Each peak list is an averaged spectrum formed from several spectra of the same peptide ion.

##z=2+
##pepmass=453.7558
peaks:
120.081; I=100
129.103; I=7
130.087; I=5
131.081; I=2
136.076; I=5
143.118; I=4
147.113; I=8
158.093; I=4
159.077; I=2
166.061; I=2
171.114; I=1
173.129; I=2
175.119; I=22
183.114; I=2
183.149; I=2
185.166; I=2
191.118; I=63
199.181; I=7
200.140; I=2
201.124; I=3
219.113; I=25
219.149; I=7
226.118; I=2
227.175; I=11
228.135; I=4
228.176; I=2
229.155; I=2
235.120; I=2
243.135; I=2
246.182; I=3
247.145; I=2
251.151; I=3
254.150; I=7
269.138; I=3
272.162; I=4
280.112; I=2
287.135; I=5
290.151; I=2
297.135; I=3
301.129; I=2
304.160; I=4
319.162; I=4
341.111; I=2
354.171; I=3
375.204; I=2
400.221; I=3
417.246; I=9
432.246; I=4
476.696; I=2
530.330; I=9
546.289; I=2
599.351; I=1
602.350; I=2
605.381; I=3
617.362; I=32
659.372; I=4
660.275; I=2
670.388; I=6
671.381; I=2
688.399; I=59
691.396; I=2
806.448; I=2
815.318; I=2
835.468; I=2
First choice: AFASLIER
Conf.: confident
Also possible: none found
Mods: none
Calculated monoisotopic mass: 905.4971 Da
Intensity explained: 78%
From protein: Apolipoprotein N-acyltransferase (lnt, P23930)
Species: Escherichia coli
Order not shown by the fragments: none
Fragment annotation: {"120.081": "imm F", "191.118": "a_2", "688.399": "y_6", "617.362": "y_5", "219.113": "b_2", "175.119": "y_1", "227.175": "int LI", "417.246": "y_3", "530.330": "y_4", "254.150": "int ASL-18", "199.181": "int LI-28", "670.388": "y_6-18", "287.135": "y_2-17", "304.160": "y_2", "158.093": "y_1-17", "272.162": "int ASL", "201.124": "int SL", "400.221": "y_3-17", "243.135": "int IE", "835.468": "y_7", "173.129": "int SL-28", "290.151": "b_3", "159.077": "int AS", "183.114": "int SL-18", "131.081": "int AS-28", "671.381": "y_6-18 iso1", "228.176": "int LI iso1", "599.351": "y_5-18"}

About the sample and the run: Origin (species): Escherichia coli. Fragmentation was done with HCD.